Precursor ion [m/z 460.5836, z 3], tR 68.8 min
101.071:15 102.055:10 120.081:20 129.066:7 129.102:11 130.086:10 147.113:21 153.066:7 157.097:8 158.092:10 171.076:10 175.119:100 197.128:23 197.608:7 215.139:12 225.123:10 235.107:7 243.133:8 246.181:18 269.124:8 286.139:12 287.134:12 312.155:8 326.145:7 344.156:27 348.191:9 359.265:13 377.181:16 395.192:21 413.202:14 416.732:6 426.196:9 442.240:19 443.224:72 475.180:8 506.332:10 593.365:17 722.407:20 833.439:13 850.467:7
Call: ELSTVQESFLVK
Estimated confidence: 99%
Other contenders: none close
Mods: none; Chemical formula: C62H102N14O21; Mass error: -3.9 ppm; From protein: Alpha-2-macroglobulin-like protein 1 (A2ML1, A8K2U0); Taxon: Homo sapiens; Residues the ladder does not order: E1-L2, S3-V5
Fragment annotation: [(147.113, "y1+"), (722.407, "y6+"), (120.081, "Imm-F"), (246.181, "y2+"), (593.365, "y5+"), (101.071, "Imm-Q"), (413.202, "b4-H2O+"), (833.439, "y7-NH3+"), (359.265, "y3+"), (215.139, "a2+"), (129.102, "y1-H2O+"), (130.086, "y1-NH3+"), (102.055, "a1+"), (506.332, "y4+"), (225.123, "b2-H2O+"), (348.191, "internal SFL"), (243.133, "b2+"), (312.155, "b3-H2O+"), (850.467, "y7+"), (416.732, "y7-H2O++")]

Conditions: The sample was obtained from Homo sapiens. Sample conditions: material: saliva; clinical group: healthy; fraction: 6. Proteolytic enzyme: trypsin. Precursor fragmentation: HCD.